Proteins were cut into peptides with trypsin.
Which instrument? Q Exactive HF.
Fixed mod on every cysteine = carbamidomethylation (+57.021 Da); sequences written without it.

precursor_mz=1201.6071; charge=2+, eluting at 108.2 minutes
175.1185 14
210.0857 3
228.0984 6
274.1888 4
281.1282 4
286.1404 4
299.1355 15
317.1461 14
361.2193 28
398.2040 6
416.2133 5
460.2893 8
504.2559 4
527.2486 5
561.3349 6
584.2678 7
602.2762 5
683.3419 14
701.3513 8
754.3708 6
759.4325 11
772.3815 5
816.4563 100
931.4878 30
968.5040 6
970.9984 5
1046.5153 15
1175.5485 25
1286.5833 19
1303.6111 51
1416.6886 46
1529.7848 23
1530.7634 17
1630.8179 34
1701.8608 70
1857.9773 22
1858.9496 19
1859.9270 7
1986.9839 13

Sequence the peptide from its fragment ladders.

The precursor, m/z 1201.6071 with charge state 2+, has neutral mass 2401.200 Da.

Beginning at water plus a proton (19.018), read the y ions from the C-terminus:
y1 175.1185: +156.1007 = R
y2 274.1888: +99.0703 = V
y3 361.2193: +87.0305 = S
y4 460.2893: +99.0700 = V
y5 561.3349: +101.0456 = T
y7 759.4325: +198.0976 = tentatively P + T, order unknown
y8 816.4563: +57.0238 = G
y9 931.4878: +115.0315 = D
y10 1046.5153: +115.0275 = D
y11 1175.5485: +129.0332 = E
y12 1303.6111: +128.0626 = Q
y13 1416.6886: +113.0775 = L/I
y14 1529.7848: +113.0962 = L/I
y15 1630.8179: +101.0331 = T
y16 1701.8608: +71.0429 = A
y(n) 1986.9839: +285.1231 = an unread stretch
Intact peptide (MH+) less the final y ion: 415.22 = an unread stretch

b ions read from the N-terminal end; the starting point is a proton (1.007):
b(n) 317.1461: +316.1388 = tentatively C(+57.02) + R, order unknown
b(n) 416.2133: +99.0672 = V
b(n) 602.2762: +186.0629 = tentatively W, or A + D, or E + G, order unknown
b(n) 701.3513: +99.0751 = V
b(n) 772.3815: +71.0302 = A

Combined: [gap 316.1388]V[gap 186.0629]VATLLQEDDG[gap 198.0976]TVSVR. These steps give only the mass of each gap. I and L are not distinguished.

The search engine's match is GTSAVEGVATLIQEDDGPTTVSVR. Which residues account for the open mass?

The gap of 316.1388 is GTSA, calculated 316.138.
The gap of 186.0629 is EG, calculated 186.064.
The gap of 198.0976 is PT, calculated 198.100.
Peptide mass: 2401.197 Da (calculated).

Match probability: 99%
Identified fragments:
  816.4563 y8
  1701.8608 y16
  1303.6111 y12
  1416.6886 y13
  1630.8179 y15
  931.4878 y9
  361.2193 y3
  1175.5485 y11
  1529.7848 y14
  1857.9773 y18
  1286.5833 y12-NH3
  299.1355 b4-H2O
  1046.5153 y10
  175.1185 y1
  683.3419 b8-H2O
  317.1461 b4
  1986.9839 y19
  759.4325 y7
  460.2893 y4
  701.3513 b8
  584.2678 b7-H2O
  754.3708 b9-H2O
  561.3349 y5
  398.2040 b5-H2O
  228.0984 b3-H2O
  968.5040 b11-H2O
  416.2133 b5
  772.3815 b9
  602.2762 b7
  527.2486 b6-H2O
  286.1404 int. VEG
  274.1888 y2